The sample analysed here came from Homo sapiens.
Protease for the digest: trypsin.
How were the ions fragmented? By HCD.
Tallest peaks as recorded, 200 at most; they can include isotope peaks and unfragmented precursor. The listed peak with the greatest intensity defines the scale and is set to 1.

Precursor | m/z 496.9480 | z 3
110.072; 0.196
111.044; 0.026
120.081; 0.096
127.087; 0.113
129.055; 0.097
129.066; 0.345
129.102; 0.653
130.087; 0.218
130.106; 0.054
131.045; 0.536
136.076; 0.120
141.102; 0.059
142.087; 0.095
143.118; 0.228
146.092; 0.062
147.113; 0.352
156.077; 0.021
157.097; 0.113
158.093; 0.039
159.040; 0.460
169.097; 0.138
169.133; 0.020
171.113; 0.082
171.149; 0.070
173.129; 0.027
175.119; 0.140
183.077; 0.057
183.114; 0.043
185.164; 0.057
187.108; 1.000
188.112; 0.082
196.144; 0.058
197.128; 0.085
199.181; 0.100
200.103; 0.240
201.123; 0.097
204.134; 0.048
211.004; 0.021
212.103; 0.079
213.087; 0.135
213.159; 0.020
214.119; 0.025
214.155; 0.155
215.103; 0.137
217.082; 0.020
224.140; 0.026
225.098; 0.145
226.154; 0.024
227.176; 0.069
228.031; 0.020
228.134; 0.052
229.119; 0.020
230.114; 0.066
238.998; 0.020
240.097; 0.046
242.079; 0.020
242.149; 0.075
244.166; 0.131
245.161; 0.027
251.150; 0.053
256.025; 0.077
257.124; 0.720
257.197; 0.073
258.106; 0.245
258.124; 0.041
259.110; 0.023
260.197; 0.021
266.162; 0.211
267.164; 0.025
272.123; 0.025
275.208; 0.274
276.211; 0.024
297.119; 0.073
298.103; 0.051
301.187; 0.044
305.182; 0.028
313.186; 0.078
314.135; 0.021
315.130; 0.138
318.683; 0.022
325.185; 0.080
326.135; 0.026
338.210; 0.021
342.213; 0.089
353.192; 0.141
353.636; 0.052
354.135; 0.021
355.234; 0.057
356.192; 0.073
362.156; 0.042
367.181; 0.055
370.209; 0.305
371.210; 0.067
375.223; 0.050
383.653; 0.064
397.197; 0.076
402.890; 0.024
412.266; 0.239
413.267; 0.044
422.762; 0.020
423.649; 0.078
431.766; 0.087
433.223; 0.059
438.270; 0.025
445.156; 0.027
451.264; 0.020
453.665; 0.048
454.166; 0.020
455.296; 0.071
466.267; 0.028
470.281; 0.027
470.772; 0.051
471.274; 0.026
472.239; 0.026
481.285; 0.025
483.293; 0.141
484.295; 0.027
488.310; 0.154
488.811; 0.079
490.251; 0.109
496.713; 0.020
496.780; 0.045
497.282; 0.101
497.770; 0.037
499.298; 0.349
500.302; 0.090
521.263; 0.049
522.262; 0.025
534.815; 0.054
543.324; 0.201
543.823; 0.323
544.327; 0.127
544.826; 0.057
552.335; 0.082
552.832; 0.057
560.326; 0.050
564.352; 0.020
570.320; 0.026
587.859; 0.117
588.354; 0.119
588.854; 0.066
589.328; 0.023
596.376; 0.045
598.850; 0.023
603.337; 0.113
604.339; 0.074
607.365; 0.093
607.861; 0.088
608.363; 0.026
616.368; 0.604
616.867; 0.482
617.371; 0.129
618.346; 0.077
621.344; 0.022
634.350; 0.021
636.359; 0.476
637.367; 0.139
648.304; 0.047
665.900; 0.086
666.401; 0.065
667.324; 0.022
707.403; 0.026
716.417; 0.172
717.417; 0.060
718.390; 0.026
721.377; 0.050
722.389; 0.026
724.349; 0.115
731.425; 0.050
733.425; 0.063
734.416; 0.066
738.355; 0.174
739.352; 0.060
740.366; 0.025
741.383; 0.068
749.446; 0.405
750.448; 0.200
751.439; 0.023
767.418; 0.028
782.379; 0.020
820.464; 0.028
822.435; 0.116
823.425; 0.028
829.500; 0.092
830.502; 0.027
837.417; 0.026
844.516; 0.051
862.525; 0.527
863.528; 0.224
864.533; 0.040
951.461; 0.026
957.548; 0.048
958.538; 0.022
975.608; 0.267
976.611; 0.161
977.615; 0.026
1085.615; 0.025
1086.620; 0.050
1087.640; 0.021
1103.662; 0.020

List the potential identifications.
  (+43.01)-DVGAQILLHSHKK 99%

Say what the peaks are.
110.072 -> imm. H; 129.066 -> internal GA; 129.102 -> y1-H2O; 130.087 -> y1-NH3; 130.106 -> y1-H2O isotope; 131.045 -> a1; 147.113 -> y1; 157.097 -> internal VG; 159.040 -> b1; 199.181 -> internal IL-CO; 200.103 -> internal AQ; 214.155 -> internal QI-CO; 225.098 -> internal HS; 227.176 -> internal IL; 228.134 -> internal VGA; 230.114 -> a2; 240.097 -> b2-H2O; 242.149 -> internal QI; 251.150 -> internal LH; 257.124 -> internal GAQ; 257.197 -> y2-H2O; 258.106 -> b2; 259.110 -> b2 isotope; 266.162 -> internal HK; 267.164 -> internal HK isotope; 275.208 -> y2; 276.211 -> y2 isotope; 297.119 -> b3-H2O; 313.186 -> internal AQI; 315.130 -> b3; 318.683 -> y5^2; 353.192 -> internal SHK; 355.234 -> internal QIL; 356.192 -> internal VGAQ; 362.156 -> internal HSH; 370.209 -> internal GAQI; 371.210 -> internal GAQI isotope; 375.223 -> y6^2; 412.266 -> y3; 413.267 -> y3 isotope; 422.762 -> y7-H2O^2; 431.766 -> y7^2; 451.264 -> internal LLHS; 481.285 -> y4-H2O; 488.310 -> y8^2; 488.811 -> y8^2 isotope; 490.251 -> internal HSHK; 499.298 -> y4; 500.302 -> y4 isotope; 543.823 -> y9-NH3^2; 544.327 -> y9-NH3^2 isotope; 544.826 -> y9-NH3^2 2nd isotope; 552.335 -> y9^2; 552.832 -> y9^2 isotope; 587.859 -> y10^2; 607.365 -> y11-H2O^2; 607.861 -> y11-H2O^2 isotope; 608.363 -> y11-H2O^2 2nd isotope; 616.368 -> y11^2; 616.867 -> y11^2 isotope; 617.371 -> y11^2 2nd isotope; 618.346 -> y5-H2O; 636.359 -> y5; 637.367 -> y5 isotope; 665.900 -> y12^2; 666.401 -> y12^2 isotope; 731.425 -> y6-H2O; 749.446 -> y6; 750.448 -> y6 isotope; 844.516 -> y7-H2O; 862.525 -> y7; 863.528 -> y7 isotope; 864.533 -> y7 2nd isotope; 975.608 -> y8; 976.611 -> y8 isotope; 977.615 -> y8 2nd isotope; 1103.662 -> y9

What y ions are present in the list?
y1, y2, y3, y4, y5, y6, y7, y8, y9, y10, y11 and y12.

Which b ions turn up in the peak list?
b1, b2 and b3.